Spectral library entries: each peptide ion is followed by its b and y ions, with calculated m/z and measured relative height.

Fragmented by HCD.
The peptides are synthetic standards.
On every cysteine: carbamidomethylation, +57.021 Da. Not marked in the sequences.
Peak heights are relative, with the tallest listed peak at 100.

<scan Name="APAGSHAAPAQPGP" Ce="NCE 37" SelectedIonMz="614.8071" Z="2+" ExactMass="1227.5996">
<masses>116.071 169.097 173.092 270.145 296.646 297.156 332.164 380.690 416.209 480.238 521.247 592.284 663.321 760.374 831.411 932.458 959.469</masses>
<heights>31.0 4.0 51.0 100.0 2.0 7.0 2.0 3.0 2.0 1.0 12.0 29.0 39.0 3.0 9.0 1.0 18.0</heights>
<ann>"y1" "b2" "y2" "y3" "b7^2" "b4" "b8^2" "b9^2" "b10^2" "b11^2" "b6" "b7" "b8" "b9" "b10" "y10" "b11"</ann>
</scan>

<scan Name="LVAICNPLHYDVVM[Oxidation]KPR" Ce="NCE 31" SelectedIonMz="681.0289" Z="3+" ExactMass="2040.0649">
<masses>175.119 213.160 272.172 284.197 397.281 400.267 512.268 547.302 580.798 637.340 646.370 648.824 685.866 698.358 742.888 745.439 822.903 860.466 879.445 914.964 964.498 1018.550 1023.529 1160.588 1273.672 1370.725</masses>
<heights>17.6 100.0 18.9 48.7 2.7 8.1 2.7 9.5 16.2 8.1 12.2 2.7 43.2 2.7 20.3 12.2 54.1 18.9 18.9 82.4 6.8 2.7 28.4 18.9 4.1 8.1</heights>
<ann>"y1" "b2" "y2" "b3" "b4" "y3" "y8^2" "y4" "y9^2" "y10^2" "y5" "b11^2" "y11^2" "b12^2" "y12^2" "y6" "y13^2" "y7" "y14^2" "y15^2" "y16^2" "b9" "y8" "y9" "y10" "y11"</ann>
</scan>

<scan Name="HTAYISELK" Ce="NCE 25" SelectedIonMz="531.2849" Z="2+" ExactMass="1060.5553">
<masses>147.113 239.114 260.197 310.151 337.169 389.239 473.214 476.271 586.298 589.356 673.330 752.419 802.373 823.456 915.457 924.504</masses>
<heights>32.0 81.0 75.0 7.0 1.0 4.0 8.0 10.0 12.0 7.0 5.0 18.0 54.0 100.0 23.0 86.0</heights>
<ann>"y1" "b2" "y2" "b3" "b6^2" "y3" "b4" "y4" "b5" "y5" "b6" "y6" "b7" "y7" "b8" "y8"</ann>
</scan>

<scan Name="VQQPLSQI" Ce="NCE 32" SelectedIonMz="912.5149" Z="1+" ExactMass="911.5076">
<masses>228.134 260.160 347.193 356.193 453.246 460.277 557.329 566.330 653.362 685.388 781.420</masses>
<heights>46.0 11.0 23.0 33.0 4.0 4.0 100.0 4.0 6.0 6.0 2.0</heights>
<ann>"b2" "y2" "y3" "b3" "b4" "y4" "y5" "b5" "b6" "y6" "b7"</ann>
</scan>

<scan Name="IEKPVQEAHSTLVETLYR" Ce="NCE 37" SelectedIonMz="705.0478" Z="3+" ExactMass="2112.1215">
<masses>175.119 186.118 243.134 338.182 451.266 552.314 609.828 681.357 709.867 773.897 780.425 781.415 823.431 871.957 893.509 936.005 994.557 1081.589 1218.648 1289.685 1418.727 1546.786</masses>
<heights>61.2 3.8 33.7 17.5 13.7 45.0 10.0 51.3 6.2 6.2 57.5 20.0 13.7 67.5 37.5 6.2 51.3 100.0 55.0 33.7 22.5 7.5</heights>
<ann>"y1" "b3^2" "b2" "y2" "y3" "y4" "y10^2" "y5" "y12^2" "y13^2" "y6" "b14^2" "y14^2" "y15^2" "y7" "y16^2" "y8" "y9" "y10" "y11" "y12" "y13"</ann>
</scan>

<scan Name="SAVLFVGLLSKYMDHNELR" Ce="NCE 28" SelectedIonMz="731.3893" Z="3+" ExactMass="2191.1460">
<masses>159.076 175.119 258.145 288.203 334.677 371.229 417.246 518.297 531.289 603.290 617.366 646.806 668.347 674.387 703.348 759.890 783.374 787.471 788.401 837.935 911.469 914.415 952.982 968.011 1017.546 1077.478 1205.573 1292.605 1405.689</masses>
<heights>18.0 3.0 58.0 9.0 3.0 21.0 3.0 13.0 4.0 3.0 5.0 13.0 16.0 2.0 14.0 13.0 7.0 2.0 80.0 65.0 100.0 6.0 3.0 65.0 17.0 11.0 3.0 5.0 2.0</heights>
<ann>"b2" "y1" "b3" "y2" "y5^2" "b4" "y3" "b5" "y4" "y9^2" "b6" "y10^2" "y5" "b7" "y11^2" "y12^2" "y6" "b8" "y13^2" "y14^2" "y15^2" "y7" "b17^2" "y16^2" "y17^2" "y8" "y9" "y10" "y11"</ann>
</scan>

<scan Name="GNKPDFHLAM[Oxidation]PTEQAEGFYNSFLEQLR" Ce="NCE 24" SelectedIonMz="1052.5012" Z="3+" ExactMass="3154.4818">
<masses>175.119 416.262 512.246 545.304 727.840 791.870 805.457 827.388 851.415 891.909 892.489 909.458 920.420 980.495 993.954 1006.532 1014.987 1075.486 1088.504 1127.530 1169.595 1316.663 1322.629 1373.685 1428.668 1502.727 1573.765</masses>
<heights>21.9 25.0 15.6 40.6 25.0 31.2 25.0 62.5 15.6 53.1 25.0 15.6 28.1 34.4 46.9 81.2 59.4 28.1 12.5 59.4 78.1 37.5 15.6 100.0 43.8 65.6 18.8</heights>
<ann>"y1" "y3" "b5" "y4" "b13^2" "b14^2" "y6" "b15^2" "y14^2" "b16^2" "y7" "b8" "b17^2" "b9" "b18^2" "y8" "y17^2" "b19^2" "y18^2" "b10" "y9" "y10" "y22^2" "y11" "y24^2" "y12" "y13"</ann>
</scan>

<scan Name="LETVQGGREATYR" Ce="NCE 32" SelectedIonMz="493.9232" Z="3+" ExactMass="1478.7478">
<masses>175.119 243.134 344.182 455.230 510.267 519.260 568.794 619.318 639.310 683.839</masses>
<heights>4.0 13.0 2.0 9.0 4.0 19.0 14.0 100.0 1.0 36.0</heights>
<ann>"y1" "b2" "b3" "y8^2" "y4" "y9^2" "y10^2" "y11^2" "y5" "y12^2"</ann>
</scan>

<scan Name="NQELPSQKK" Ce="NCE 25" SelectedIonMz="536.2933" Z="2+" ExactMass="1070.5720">
<masses>147.113 243.109 275.208 372.151 403.266 415.243 479.272 485.235 490.298 587.351 700.435 797.379 829.478 925.474</masses>
<heights>9.0 67.0 5.0 50.0 1.0 1.0 19.0 28.0 4.0 100.0 42.0 2.0 81.0 2.0</heights>
<ann>"y1" "b2" "y2" "b3" "y3" "y7^2" "y8^2" "b4" "y4" "y5" "y6" "b7" "y7" "b8"</ann>
</scan>